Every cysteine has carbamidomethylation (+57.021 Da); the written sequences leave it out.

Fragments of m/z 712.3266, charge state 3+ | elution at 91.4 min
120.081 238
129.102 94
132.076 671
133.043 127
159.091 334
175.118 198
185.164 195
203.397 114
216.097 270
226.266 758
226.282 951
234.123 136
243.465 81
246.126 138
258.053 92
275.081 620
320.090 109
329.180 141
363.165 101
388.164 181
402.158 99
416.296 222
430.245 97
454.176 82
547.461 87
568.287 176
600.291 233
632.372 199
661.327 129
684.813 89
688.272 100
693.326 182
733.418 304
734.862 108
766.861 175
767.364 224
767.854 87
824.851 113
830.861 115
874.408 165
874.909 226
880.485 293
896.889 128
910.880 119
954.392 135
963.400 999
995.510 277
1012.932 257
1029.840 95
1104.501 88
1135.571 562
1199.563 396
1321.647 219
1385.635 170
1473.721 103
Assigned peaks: b2 at 275.081 | y10-CH4SO at 1135.571 | y10 at 1199.563 | imm(W) at 159.091 | y6 at 733.418 | y7 at 880.485 | y8 at 995.510 | imm(F) at 120.081 | y10^2+ at 600.291 | y14^2+ iso1 at 874.909 | y12^2+ iso1 at 767.364 | y3 at 416.296 | y11-CH4SO at 1321.647 | y5 at 632.372 | y1 at 175.118 | y11^2+ at 693.326 | b3 at 388.164 | y10-CH4SO^2+ at 568.287 | y12^2+ at 766.861 | y11 at 1385.635 | y14^2+ at 874.408 | int. LTN at 329.180 | y11-CH4SO^2+ at 661.327 | imm(C(cam)) at 133.043 | int. GM(+15.99)D at 320.090 | y12-CH4SO^2+ at 734.862 | int. TNF at 363.165 | b2-NH3 at 258.053 | y11-NH3^2+ at 684.813
Proposed peptide: NCLTNFWGM(+15.99)DFTTDKLR
Reliability: secure
Mods: oxidation on M9; Elemental formula: C93H139N25O29S2; Theoretical neutral mass: 2133.9612 Da; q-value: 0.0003; Taxon: Chlamydomonas reinhardtii; Precursor neutral mass: 2133.958 Da; Order taken from the database: N1-C2, T4-N5, G8-M9, T13-D14, K15-L16

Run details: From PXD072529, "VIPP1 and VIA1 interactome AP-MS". Species listed for the study: Synechocystis sp. PCC 6803 and Chlamydomonas reinhardtii. Sample details: extract: co-immunoprecipitation eluate, in-gel trypsin digest. Protease: trypsin. These are HCD spectra.